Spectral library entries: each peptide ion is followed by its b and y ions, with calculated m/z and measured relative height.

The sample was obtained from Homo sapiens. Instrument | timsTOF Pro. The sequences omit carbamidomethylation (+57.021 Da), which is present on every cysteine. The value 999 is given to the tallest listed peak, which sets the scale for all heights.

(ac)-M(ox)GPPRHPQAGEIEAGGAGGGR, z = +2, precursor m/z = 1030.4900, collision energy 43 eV
474.242=341 y6
602.300=506 y8
1030.489=999 b9
1030.491=548 y12
1458.679=175 b13

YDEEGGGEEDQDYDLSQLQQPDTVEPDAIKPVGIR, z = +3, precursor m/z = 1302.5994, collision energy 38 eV
408.140=155 b3
533.324=999 y10++
803.944=342 y15++
837.290=599 b8
867.973=451 y16++
932.002=354 y17++

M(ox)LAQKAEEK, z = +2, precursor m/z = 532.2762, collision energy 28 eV
261.127=541 b2
332.164=633 b3
460.222=648 b4
588.317=256 b5
732.389=999 y6
788.397=278 b7
803.426=758 y7
916.510=501 y8
917.440=77 b8

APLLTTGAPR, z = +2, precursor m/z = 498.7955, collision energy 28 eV
272.172=392 y2
282.181=535 b3
602.326=241 y6
715.410=999 y7
725.419=336 b8
828.494=856 y8

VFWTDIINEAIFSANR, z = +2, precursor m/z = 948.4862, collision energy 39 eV
247.144=706 b2
289.162=999 y2
433.223=751 b3
447.231=421 y4
534.271=548 b4
594.299=781 y5
649.298=593 b5
707.383=729 y6
762.382=804 b6
778.421=398 y7
875.466=699 b7
907.463=526 y8
1021.506=593 y9
1134.590=586 y10
1247.674=360 y11
1302.673=368 b11
1463.749=413 y13

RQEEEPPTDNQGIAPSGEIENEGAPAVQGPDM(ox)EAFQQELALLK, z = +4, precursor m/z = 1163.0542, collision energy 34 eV
260.197=737 y2
373.281=407 y3
444.318=668 y4
545.319=964 y9++
672.295=393 b5
686.445=613 y6
691.303=413 b12++
783.363=462 b14++
814.503=510 y7
824.916=840 y14++
853.427=813 y15++
917.456=62 y16++
942.562=207 y8
1089.630=523 y9
1275.073=772 b24++
1359.118=999 b26++

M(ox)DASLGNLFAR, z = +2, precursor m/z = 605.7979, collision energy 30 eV
246.156=999 y2
263.070=486 b2
334.107=873 b3
393.224=566 y3
421.139=266 b4
506.309=719 y4
534.223=992 b5
620.352=539 y5
677.373=493 y6
790.457=619 y7
877.489=873 y8
948.526=539 y9
1063.553=193 y10